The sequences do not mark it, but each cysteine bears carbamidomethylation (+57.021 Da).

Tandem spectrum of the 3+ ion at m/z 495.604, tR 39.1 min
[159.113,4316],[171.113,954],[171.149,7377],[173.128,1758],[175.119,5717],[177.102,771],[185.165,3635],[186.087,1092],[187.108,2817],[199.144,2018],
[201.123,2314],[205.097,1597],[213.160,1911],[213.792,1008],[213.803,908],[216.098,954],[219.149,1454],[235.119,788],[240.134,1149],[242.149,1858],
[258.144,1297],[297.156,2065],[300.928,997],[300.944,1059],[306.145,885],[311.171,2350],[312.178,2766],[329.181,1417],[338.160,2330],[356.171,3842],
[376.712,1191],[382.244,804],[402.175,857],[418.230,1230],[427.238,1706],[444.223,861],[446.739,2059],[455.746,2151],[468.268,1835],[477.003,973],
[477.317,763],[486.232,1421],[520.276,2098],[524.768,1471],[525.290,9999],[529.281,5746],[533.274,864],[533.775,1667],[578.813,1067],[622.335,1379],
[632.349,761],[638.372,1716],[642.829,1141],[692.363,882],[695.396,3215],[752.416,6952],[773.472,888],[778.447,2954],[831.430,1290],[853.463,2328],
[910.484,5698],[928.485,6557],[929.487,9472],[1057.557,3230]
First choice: AGISVFGTGGLGGVHR - 99%
Monoisotopic mass: 1483.7896 Da; Share of listed intensity explained: 57%; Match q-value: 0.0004; Order not fixed by the main ion series: A1-I3, G13-V14
Marked peaks: 159.113 [int(SV-CO)] | 171.113 [int(GI)] | 173.128 [int(IS-CO)] | 175.119 [y1+] | 177.102 [int(FG-CO)] | 187.108 [int(SV)] | 201.123 [int(IS)] | 205.097 [int(FG)] | 216.098 [int(GTG)] | 240.134 [int(GIS-H2O)] | 242.149 [b3+] | 258.144 [int(GIS)] | 306.145 [int(FGT)] | 311.171 [b4-H2O+] | 312.178 [y2+] | 329.181 [b4+] | 376.712 [y8++] | 418.230 [y9-H2O++] | 427.238 [y9++] | 446.739 [y10-H2O++] | 455.746 [y10++] | 468.268 [y4+] | 520.276 [y11-H2O++] | 525.290 [y5+] | 529.281 [y11++] | 578.813 [y12++] | 622.335 [y13++] | 638.372 [y6+] | 695.396 [y7+] | 752.416 [y8+] | 853.463 [y9+] | 910.484 [y10+] | 1057.557 [y11+]

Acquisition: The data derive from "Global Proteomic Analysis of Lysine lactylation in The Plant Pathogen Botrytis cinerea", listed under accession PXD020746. Experimental condition: organism: Botrytis cinerea; strain: B05.10; material: mycelium; genotype: wild type; medium: YEPD; extract: anti-lactyllysine enriched tryptic peptides. Proteolysis was carried out with trypsin. Measured on Q Exactive HF (HCD).